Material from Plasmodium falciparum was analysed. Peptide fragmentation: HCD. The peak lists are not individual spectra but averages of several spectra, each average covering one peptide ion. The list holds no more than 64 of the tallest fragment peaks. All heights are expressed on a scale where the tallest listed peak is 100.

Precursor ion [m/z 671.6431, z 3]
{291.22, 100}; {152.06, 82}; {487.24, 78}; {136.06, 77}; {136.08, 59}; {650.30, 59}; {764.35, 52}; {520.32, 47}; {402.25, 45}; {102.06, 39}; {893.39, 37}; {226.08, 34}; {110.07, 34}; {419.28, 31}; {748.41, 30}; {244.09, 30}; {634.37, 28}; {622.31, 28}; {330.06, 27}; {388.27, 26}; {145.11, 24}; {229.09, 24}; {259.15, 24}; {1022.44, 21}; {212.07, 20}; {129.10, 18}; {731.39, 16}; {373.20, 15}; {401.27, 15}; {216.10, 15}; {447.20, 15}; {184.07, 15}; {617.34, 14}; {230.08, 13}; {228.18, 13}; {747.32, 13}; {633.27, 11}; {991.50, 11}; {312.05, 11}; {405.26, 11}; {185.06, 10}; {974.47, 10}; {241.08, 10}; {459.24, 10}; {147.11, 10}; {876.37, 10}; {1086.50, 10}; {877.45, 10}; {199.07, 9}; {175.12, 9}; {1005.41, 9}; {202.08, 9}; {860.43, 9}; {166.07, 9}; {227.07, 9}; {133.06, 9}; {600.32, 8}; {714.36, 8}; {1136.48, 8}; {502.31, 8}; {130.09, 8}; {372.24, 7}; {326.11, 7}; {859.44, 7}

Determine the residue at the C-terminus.
Lysine, symbol K.

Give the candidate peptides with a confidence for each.
- (itraq4)-NNNYNEENENNTQK(itraq4) [secure]

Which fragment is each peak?
291.22: y1 | 419.28: y2 | 520.32: y3 | 634.37: y4 | 748.41: y5 | 877.45: y6 | 991.50: y7 | 259.15: b1 | 373.20: b2 | 487.24: b3 | 650.30: b4 | 764.35: b5 | 893.39: b6 | 1022.44: b7 | 1136.48: b8 | 401.27: y2-H2O | 402.25: y2-NH3 | 502.31: y3-H2O | 617.34: y4-NH3 | 731.39: y5-NH3 | 859.44: y6-H2O | 860.43: y6-NH3 | 974.47: y7-NH3 | 747.32: b5-NH3 | 876.37: b6-NH3 | 1005.41: b7-NH3 | 459.24: a3 | 622.31: a4 | 216.10: int NT | 226.08: int NE-H2O | 229.09: int NN | 244.09: int NE | 102.06: imm(E) | 136.08: imm(Y) | 145.11: intact tag